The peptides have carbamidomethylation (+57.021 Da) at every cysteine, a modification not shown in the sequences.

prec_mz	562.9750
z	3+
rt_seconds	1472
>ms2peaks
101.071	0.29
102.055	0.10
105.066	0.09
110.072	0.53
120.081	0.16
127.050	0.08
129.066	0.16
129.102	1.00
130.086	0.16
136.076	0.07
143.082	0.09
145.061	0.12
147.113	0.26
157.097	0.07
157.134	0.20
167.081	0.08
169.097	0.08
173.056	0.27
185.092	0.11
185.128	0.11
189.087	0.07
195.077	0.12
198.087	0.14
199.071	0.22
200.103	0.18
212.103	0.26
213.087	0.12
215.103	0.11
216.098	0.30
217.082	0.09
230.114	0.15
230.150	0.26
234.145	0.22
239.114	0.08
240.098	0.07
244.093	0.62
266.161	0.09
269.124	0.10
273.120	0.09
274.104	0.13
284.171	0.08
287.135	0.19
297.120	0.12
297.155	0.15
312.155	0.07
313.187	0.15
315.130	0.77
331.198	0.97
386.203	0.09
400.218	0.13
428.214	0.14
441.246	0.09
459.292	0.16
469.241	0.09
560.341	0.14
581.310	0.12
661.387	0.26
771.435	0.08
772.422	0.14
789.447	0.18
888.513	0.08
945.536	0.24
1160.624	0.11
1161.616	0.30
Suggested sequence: VN(deam)GAAISQGVQTTKPSK [95%]
Mods: deamidation on N2
Chemical formula: C71H123N21O26
Calculated mass: 1685.8948 Da
Protein match: Immmunoglobulin lambda light chain variable region (IGL, A0A0A1E6L5)
Location: 174-190
Precursor neutral mass: 1685.903 Da
Stretches of unproven order: V1-N2, G3-I6, S7-Q8
Explained peaks: [(147.113, "y1 +K"), (234.145, "y2 +S"), (331.198, "y3 +P"), (459.292, "y4 +K"), (230.150, "y4++"), (560.341, "y5 +T"), (661.387, "y6 +T"), (789.447, "y7 +Q"), (888.513, "y8 +V"), (945.536, "y9 +G"), (1160.624, "y11 +SQ"), (215.103, "b2 +VN(deam)"), (129.102, "y1-H2O"), (130.086, "y1-NH3"), (313.187, "y3-H2O"), (157.097, "y3-H2O++"), (771.435, "y7-H2O"), (772.422, "y7-NH3"), (200.103, "internal GAA"), (244.093, "internal N(deam)GA"), (273.120, "internal SQG"), (315.130, "internal N(deam)GAA"), (386.203, "internal ISQG"), (400.218, "internal AISQ"), (101.071, "imm. Q")]

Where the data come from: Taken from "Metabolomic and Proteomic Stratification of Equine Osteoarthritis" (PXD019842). The biological material was derived from Equus caballus. Recorded for this sample: material: synovial fluid; extract: native (no depletion). Peptides were produced with trypsin as the protease. For these measurements the instrument was Q Exactive.